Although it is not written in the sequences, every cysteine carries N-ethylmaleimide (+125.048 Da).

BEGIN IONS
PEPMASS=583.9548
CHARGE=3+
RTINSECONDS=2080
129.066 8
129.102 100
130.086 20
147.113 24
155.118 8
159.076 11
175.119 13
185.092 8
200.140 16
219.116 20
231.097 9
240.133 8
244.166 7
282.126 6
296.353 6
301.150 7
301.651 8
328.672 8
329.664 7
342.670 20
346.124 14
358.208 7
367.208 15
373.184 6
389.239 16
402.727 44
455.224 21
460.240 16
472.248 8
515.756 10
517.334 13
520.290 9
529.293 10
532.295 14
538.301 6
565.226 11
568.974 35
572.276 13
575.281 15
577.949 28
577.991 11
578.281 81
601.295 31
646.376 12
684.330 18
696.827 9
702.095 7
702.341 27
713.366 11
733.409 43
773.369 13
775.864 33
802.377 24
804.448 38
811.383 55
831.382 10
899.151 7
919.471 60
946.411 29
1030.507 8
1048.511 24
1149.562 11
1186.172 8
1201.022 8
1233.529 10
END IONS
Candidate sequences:
  KASANETEDASEKLEK (confident)
Modifications: none | Formula: C71H120N20O31 | Precursor mass error: -0.2 ppm | Matched intensity: 77% | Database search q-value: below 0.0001
Ions assigned:
- y1-H2O, 129.102
- precursor-NH3+++, 578.281
- y8, 919.471
- y15++, 811.383
- y7++, 402.727
- y6, 733.409
- y7, 804.448
- y14++, 775.864
- b6, 601.295
- b9, 946.411
- precursor-H2O+++, 577.949
- b7, 702.341
- y1, 147.113
- b15++, 802.377
- y9, 1048.511
- b5-NH3, 455.224
- y1-NH3, 130.086
- b7-H2O++, 342.670
- b7-H2O, 684.330
- y8++, 460.240
- b2, 200.140
- y3, 389.239
- y6++, 367.208
- y10++, 575.281
- internal-TED, 346.124
- y4, 517.334
- y5, 646.376
- y10, 1149.562
- internal-AS, 159.076
- b12, 1233.529
- b8, 831.382
- y9-H2O++, 515.756
- internal-ET, 231.097
- y12++, 696.827
- y9-H2O, 1030.507
- b5, 472.248
- b4, 358.208
- b6++, 301.150

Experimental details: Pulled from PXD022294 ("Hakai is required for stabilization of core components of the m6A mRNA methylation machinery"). The sample was sourced from Drosophila melanogaster. Sample details: strain: S2R+; material: cells; genotype: control knockdown (lacZ dsRNA). The sample was digested using trypsin. The fragmentation method was HCD, and the measurements were made on Q Exactive Plus.